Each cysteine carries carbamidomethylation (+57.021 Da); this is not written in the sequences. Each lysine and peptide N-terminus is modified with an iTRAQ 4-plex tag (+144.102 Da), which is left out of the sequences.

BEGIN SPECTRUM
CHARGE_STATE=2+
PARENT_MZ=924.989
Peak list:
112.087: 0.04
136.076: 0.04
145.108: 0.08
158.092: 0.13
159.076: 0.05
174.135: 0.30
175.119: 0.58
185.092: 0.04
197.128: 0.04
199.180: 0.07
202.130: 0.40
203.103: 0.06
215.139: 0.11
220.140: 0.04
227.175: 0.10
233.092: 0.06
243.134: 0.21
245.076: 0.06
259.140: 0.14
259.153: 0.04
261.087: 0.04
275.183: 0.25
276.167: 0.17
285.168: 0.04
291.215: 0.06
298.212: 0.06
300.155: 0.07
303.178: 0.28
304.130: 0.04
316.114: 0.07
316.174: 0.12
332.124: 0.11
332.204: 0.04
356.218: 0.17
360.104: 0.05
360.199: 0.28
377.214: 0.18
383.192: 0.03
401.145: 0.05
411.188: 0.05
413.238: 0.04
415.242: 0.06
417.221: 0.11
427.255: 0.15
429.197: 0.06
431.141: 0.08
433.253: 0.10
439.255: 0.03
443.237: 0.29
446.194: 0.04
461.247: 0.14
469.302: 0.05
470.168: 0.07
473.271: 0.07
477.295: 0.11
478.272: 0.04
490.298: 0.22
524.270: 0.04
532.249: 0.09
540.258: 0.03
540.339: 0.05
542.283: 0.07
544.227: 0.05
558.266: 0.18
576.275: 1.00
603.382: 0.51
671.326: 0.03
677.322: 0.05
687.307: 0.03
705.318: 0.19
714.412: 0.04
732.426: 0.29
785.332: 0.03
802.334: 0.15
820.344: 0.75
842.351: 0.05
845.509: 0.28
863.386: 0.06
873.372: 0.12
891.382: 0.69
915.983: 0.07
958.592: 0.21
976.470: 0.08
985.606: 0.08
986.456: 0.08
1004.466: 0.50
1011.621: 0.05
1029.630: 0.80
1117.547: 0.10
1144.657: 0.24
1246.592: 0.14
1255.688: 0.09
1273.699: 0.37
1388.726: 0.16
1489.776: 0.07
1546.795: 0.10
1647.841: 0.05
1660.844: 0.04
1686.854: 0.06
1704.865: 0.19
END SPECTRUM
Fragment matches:
- y1 +R, 175.119
- y2 +T, 276.167
- y3 +T, 377.214
- y4 +L, 490.298
- y5 +I, 603.382
- y6 +E, 732.426
- y7 +I, 845.509
- y8 +L, 958.592
- y9 +A, 1029.630
- y10 +D, 1144.657
- y11 +E, 1273.699
- y12 +D, 1388.726
- y13 +T, 1489.776
- y14 +G, 1546.795
- y15 +T, 1647.841
- b1 +G, 202.130
- b2 +T, 303.178
- b3 +G, 360.199
- b4 +T, 461.247
- b5 +D, 576.275
- b6 +E, 705.318
- b7 +D, 820.344
- b8 +A, 891.382
- b9 +L, 1004.466
- b10 +I, 1117.547
- b11 +E, 1246.592
- y1-NH3, 158.092
- y2-NH3, 259.140
- y4-NH3, 473.271
- y6-H2O, 714.412
- y9-H2O, 1011.621
- y11-H2O, 1255.688
- b2-H2O, 285.168
- b4-H2O, 443.237
- b5-H2O, 558.266
- b6-H2O, 687.307
- b7-H2O, 802.334
- b8-H2O, 873.372
- b9-H2O, 986.456
- a1, 174.135
- a2, 275.183
- a3, 332.204
- a4, 433.253
- a6, 677.322
- a8, 863.386
- a9, 976.470
- prec-H2O 2+, 915.983
- internal TG, 159.076
- internal TT-H2O, 185.092
- internal LT-H2O, 197.128
- internal LI-CO, 199.180
- internal TT, 203.103
- internal LT, 215.139
- internal LI, 227.175
- internal IE, 243.134
- internal DE, 245.076
- internal ALI, 298.212
- internal DAL, 300.155
- internal EDA, 316.114
- internal LIE, 356.218
- internal DED, 360.104
- internal DALI, 413.238
- internal ALIE, 427.255
- internal EDAL, 429.197
- internal DEDA, 431.141
- internal LIEI, 469.302
- Imm-R-NH3, 112.087
- whole tag, 145.108
Likeliest peptide: GTGTDEDALIEILTTR
Certainty: confident, 99%
Explained intensity: 87%
Cleavages seen: 15 of 15
Protein's organism: Mus musculus
Measured neutral mass: 1847.963 Da
Order not shown by the fragments: none

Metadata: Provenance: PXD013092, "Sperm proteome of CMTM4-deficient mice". The biological source of the sample is Mus musculus. Conditions of this sample: material: sperm; itraq mix: Cmtm4 knockout and wild type. enzyme=trypsin. Measurements were performed with Q Exactive as the instrument.